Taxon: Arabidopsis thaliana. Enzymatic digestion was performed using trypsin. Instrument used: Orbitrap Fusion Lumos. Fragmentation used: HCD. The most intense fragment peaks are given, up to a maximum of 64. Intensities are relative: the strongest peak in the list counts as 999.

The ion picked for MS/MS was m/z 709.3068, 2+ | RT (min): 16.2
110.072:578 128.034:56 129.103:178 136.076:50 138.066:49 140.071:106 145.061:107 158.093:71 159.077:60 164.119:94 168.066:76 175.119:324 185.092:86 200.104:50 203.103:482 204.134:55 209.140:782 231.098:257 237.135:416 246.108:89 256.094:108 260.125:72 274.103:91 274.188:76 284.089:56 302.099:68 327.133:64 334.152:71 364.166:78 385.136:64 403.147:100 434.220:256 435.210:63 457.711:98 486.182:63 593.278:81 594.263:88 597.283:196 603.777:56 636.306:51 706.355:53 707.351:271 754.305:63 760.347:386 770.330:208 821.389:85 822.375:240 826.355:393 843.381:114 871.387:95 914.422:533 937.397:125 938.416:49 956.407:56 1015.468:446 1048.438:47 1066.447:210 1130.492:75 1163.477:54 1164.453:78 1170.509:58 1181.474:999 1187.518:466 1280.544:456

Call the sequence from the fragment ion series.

Taking the precursor at m/z 709.3068 with its charge of 2+, we get a neutral mass of 1416.599 Da.

y ladder as read from the C-terminus, with water plus a proton (19.018) as the base:
y1 175.119: +156.101 = R
y? 636.306: +461.187 = unidentified residues
y? 707.351: +71.045 = A
y? 822.375: +115.024 = D
y? 937.397: +115.022 = D
y? 1066.447: +129.050 = E
y? 1181.474: +115.027 = D
y? 1280.544: +99.070 = V
Remaining mass between the last y ion and MH+: 137.06 = H

The steps fix HVDEDDA<gap 461.187>R, where a mass stands for residues that they leave open.

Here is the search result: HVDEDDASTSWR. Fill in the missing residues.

461.187 = STSW (calculated 461.191)
Peptide mass: 1416.591 Da (calculated).

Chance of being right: 99%
Ions assigned:
mz,ion
175.119,y1
636.306,y5
707.351,y6
822.375,y7
937.397,y8
1066.447,y9
1181.474,y10
1280.544,y11
237.135,b2
158.093,y1-NH3
1048.438,y9-H2O
1164.453,y10-NH3
334.152,b3-H2O
209.140,a2
159.077,int AS
256.094,int DAS-H2O
260.125,int AST
274.103,int DAS
302.099,int DDA
110.072,immonium H